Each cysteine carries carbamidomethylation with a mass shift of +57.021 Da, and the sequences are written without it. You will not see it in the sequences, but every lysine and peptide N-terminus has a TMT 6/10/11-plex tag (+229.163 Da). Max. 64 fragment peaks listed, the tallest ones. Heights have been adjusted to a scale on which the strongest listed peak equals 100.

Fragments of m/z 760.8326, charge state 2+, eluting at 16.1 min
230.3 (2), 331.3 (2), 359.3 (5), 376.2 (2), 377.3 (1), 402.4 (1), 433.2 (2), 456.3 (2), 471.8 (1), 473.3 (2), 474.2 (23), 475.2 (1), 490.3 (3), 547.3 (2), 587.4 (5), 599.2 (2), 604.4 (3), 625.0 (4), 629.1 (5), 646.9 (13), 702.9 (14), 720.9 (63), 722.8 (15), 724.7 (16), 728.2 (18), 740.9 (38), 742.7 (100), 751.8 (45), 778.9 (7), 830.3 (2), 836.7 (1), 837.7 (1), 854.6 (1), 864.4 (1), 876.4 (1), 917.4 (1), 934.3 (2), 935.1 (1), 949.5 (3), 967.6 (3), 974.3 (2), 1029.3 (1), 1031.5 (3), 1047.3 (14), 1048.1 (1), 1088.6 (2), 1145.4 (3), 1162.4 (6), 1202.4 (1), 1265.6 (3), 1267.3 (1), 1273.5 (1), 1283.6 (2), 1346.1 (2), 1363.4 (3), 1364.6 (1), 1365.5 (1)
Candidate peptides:
#1 EDIY(ph)SGGGGGGSR, 50%
#2 EDIYS(ph)GGGGGGSR, 50%
Source protein: Heterogeneous nuclear ribonucleoprotein A0 (HNRNPA0, Q13151)
Measured neutral mass: 1519.651 Da
Matched peaks, assuming the first:
331.3	a(1)
474.2	b(2)
475.2	b(2) isotope
490.3	y(6)
547.3	y(7)
587.4	b(3)
604.4	y(8)
751.8	precursor-H2O++
830.3	b(4)
974.3	b(6)
1031.5	b(7)
1047.3	y(11)
1048.1	y(11) isotope
1088.6	b(8)
1162.4	y(12)

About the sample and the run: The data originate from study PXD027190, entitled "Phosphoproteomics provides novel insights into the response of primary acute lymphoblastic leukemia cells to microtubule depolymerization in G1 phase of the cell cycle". The sample is from Homo sapiens. Sample details: strain: ALL-5 primary acute lymphoblastic leukemia cells; material: cells (G1 phase, elutriated); health: acute lymphoblastic leukemia; medium: Iscove's Modified Dulbecco's Medium with supplements; extract: phosphopeptide enriched (TiO2 and Fe-NTA). Digested with trypsin. The spectra were recorded on Orbitrap Fusion Lumos. The fragment scans are low resolution (about ±0.5 m/z).